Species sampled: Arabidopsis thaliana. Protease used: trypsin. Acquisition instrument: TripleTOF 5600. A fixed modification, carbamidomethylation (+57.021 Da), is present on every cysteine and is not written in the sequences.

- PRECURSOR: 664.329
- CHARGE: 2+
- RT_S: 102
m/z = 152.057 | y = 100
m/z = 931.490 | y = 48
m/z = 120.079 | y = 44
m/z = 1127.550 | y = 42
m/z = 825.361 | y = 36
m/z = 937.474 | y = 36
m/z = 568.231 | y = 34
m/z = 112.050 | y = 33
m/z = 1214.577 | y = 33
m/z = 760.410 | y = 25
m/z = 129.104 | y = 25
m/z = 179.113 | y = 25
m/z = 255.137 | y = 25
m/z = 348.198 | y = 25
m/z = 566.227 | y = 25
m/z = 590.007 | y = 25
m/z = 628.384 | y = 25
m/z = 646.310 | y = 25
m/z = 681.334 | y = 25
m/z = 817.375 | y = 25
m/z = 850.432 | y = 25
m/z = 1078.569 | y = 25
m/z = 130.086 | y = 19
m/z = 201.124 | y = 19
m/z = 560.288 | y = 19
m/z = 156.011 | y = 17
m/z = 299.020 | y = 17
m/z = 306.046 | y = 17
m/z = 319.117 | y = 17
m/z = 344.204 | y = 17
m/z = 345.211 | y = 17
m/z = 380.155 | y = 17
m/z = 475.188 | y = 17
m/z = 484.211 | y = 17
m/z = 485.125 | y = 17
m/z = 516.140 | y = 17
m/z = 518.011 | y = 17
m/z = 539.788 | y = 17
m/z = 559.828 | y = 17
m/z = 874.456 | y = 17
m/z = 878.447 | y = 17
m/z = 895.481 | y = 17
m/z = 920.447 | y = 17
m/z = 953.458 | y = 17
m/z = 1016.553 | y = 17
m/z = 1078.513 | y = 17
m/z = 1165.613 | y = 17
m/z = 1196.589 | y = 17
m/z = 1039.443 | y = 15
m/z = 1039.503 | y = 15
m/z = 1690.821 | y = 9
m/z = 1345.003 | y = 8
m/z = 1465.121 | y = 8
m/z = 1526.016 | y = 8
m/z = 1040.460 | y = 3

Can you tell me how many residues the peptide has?
The peptide is 15 residues long.

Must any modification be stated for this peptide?
The answer is no.

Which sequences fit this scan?
ISSSKGSLGGGFSSG
Posterior probability: 99%
Alternatives: none found

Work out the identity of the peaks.
568.231 (y_7); 681.334 (y_8); 825.361 (y_10); 953.458 (y_11); 1127.550 (y_13); 1214.577 (y_14); 201.124 (b_2); 760.410 (b_8); 874.456 (b_10); 931.490 (b_11); 1078.569 (b_12); 539.788 (b_12(2+)); 1165.613 (b_13); 120.079 (Imm-F)

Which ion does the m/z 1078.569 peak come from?
m/z: 1078.569 | Ion: b_12 | Description: the first 12 residues (ISSSKGSLGGGF), charge 1+

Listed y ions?
y7, y8, y10, y11, y13 and y14.